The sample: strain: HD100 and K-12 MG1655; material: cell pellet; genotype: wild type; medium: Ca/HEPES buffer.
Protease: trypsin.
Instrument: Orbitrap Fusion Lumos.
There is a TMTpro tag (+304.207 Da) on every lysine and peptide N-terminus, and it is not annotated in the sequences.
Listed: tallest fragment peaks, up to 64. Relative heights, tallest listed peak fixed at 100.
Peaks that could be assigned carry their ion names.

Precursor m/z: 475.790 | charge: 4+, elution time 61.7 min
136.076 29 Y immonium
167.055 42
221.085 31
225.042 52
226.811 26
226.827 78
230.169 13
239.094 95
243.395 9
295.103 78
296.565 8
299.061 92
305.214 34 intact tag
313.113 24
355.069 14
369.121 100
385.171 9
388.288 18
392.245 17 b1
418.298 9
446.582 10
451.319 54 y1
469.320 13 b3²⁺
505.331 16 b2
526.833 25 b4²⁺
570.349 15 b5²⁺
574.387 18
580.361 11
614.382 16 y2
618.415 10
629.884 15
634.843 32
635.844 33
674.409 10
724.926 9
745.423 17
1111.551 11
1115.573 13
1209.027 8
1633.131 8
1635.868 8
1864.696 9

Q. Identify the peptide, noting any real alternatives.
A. SIKDSFYK - 99%

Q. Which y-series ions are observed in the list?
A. y1 and y2.

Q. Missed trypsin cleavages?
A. Missed cleavage count: 1; located after K3.